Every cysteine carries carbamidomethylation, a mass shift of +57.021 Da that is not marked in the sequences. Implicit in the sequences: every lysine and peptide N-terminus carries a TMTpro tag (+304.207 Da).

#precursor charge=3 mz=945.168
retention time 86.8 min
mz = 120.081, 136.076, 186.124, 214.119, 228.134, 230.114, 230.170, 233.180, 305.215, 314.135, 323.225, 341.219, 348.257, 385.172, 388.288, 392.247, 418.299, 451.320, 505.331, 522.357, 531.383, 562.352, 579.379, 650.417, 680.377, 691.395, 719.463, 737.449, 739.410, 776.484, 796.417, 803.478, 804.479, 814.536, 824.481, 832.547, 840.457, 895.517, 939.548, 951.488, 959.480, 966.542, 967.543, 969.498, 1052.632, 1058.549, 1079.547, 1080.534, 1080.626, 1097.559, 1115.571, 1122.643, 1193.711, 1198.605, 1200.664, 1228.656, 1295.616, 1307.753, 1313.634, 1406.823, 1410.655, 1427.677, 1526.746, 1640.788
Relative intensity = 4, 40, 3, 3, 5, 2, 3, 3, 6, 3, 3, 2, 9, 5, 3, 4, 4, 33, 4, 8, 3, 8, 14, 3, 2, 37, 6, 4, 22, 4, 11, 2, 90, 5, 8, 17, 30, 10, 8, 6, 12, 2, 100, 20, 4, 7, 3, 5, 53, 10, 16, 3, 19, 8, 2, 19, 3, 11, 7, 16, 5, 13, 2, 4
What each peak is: 451.32 = y1 +K; 579.38 = y2 +Q; 739.41 = y3 +C; 840.46 = y4 +T; 969.50 = y5 +E; 1097.56 = y6 +Q; 1198.61 = y7 +T; 1313.63 = y8 +D; 1427.68 = y9 +N; 1526.75 = y10 +V; 1640.79 = y11 +N; 392.25 = b1 +S; 505.33 = b2 +L; 562.35 = b3 +G; 691.40 = b4 +E; 804.48 = b5 +L; 967.54 = b6 +Y; 1080.63 = b7 +I; 1193.71 = b8 +L; 1307.75 = b9 +N; 1406.82 = b10 +V; 951.49 = y5-H2O; 1079.55 = y6-H2O; 1080.53 = y6-NH3; 1295.62 = y8-H2O; 1410.66 = y9-NH3; 776.48 = a5; 939.55 = a6; 1052.63 = a7; 186.12 = NV-CO internal; 214.12 = NV internal; 228.13 = LN internal; 230.11 = TQ internal; 341.22 = ILN internal; 136.08 = Y immonium; 305.22 = intact tag
Shortlist:
- SLGELYILNVNDTQETCQK (99%)
Modified residues: only the fixed ones
Chemical formula: C110[13C]14H203N27[15N]4O41S
Measured neutral mass: 2832.482 Da
Order taken from the database: none

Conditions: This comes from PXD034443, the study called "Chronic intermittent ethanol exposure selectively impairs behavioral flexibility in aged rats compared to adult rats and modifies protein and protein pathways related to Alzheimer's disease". Organism: Rattus norvegicus. Conditions of this sample: material: hippocampus; time: aged (70 weeks old at start); tmt mix: ethanol gavage and water gavage rats; fraction: 4. Protease: trypsin. Instrument for these spectra: Q Exactive HF.